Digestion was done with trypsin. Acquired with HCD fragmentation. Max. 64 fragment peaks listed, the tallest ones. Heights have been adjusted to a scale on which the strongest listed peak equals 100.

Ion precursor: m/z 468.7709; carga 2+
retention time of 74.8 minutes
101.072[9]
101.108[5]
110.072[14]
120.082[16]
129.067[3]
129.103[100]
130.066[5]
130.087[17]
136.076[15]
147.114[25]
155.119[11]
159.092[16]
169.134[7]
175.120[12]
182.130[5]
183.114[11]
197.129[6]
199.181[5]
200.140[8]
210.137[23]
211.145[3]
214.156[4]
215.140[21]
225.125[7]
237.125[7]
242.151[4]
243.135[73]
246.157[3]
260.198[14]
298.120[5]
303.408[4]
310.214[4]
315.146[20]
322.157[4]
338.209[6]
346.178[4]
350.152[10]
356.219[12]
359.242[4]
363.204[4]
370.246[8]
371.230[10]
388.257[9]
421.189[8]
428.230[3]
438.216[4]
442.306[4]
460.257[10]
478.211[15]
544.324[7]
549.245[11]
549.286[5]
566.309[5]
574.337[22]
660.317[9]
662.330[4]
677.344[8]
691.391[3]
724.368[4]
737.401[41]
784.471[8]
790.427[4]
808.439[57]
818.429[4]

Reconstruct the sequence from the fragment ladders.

From precursor m/z 468.7709 and charge 2+, the neutral mass comes to 935.527 Da.

Take water plus a proton (19.018) as the start and read the y series from the C-terminus:
y1 147.114: +128.096 = K
y2 260.198: +113.084 = L/I
y3 388.257: +128.059 = Q
y4 574.337: +186.080 = W
y5 737.401: +163.064 = Y
y6 808.439: +71.038 = A
From: last y ion; to: whole peptide (MH+); difference: 128.10 = K

In the b series, reading runs from the N-terminus and begins at a proton (1.007):
b2 200.140: +199.133 = a gap (could be A + K, in either order)
b3 363.204: +163.064 = Y
b4 549.286: +186.082 = W
b5 677.344: +128.058 = Q
b6 790.427: +113.083 = L/I
From the last b ion up to MH+ less water: 128.10 = K

The match is the peptide KAYWQIK. Its calculated mass is 935.523 Da. Caveat: nothing in these steps tells L from I.

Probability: 0.99
Peak labels:
129.103	y1-H2O
808.439	y6
737.401	y5
147.114	y1
574.337	y4
130.087	y1-NH3
159.092	immonium W
136.076	immonium Y
478.211	int(YWQ)
260.198	y2
183.114	b2-NH3
549.245	int(AYWQ)
460.257	precursor-NH3++
371.230	y3-NH3
388.257	y3
101.072	immonium Q
660.317	b5-NH3
677.344	b5
370.246	y3-H2O
421.189	int(AYW)
200.140	b2
549.286	b4
101.108	a1
182.130	b2-H2O
790.427	b6
346.178	b3-NH3
363.204	b3
428.230	int(WQI)